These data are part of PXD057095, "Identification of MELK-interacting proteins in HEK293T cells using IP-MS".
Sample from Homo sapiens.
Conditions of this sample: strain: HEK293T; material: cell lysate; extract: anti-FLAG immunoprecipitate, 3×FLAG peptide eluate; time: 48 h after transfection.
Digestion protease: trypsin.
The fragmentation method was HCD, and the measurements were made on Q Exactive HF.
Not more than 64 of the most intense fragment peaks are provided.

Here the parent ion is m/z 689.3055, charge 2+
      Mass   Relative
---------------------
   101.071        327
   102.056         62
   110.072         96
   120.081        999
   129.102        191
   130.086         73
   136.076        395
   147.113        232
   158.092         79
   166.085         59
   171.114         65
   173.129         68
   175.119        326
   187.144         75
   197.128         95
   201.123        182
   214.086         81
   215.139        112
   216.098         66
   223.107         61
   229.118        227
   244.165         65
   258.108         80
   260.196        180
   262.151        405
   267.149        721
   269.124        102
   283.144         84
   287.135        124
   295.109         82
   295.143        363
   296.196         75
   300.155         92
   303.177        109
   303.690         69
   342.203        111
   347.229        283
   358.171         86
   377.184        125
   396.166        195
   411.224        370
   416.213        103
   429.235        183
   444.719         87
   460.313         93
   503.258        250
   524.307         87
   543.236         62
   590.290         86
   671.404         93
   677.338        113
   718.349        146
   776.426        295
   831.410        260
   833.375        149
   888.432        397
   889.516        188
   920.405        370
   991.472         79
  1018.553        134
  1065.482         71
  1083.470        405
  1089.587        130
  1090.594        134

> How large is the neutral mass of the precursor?
1376.596 Da, where the mass equals 2 times (m/z − 1.00728).

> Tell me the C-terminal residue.
It is arginine (R).

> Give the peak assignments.
175.119 = y1 | 262.151 = y2 | 590.290 = y5 | 718.349 = y6 | 833.375 = y7 | 920.405 = y8 | 1083.470 = y9 | 295.143 = b2 | 158.092 = y1-NH3 | 287.135 = y5-NH3^2+ | 267.149 = a2 | 101.071 = imm. Q | 120.081 = imm. F | 136.076 = imm. Y

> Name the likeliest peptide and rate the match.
{"FFYSDQNVDSR": "secure, 99%"}

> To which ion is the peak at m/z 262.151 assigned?
That peak, m/z 262.151, is y2: the last 2 residues (SR), charge 1+.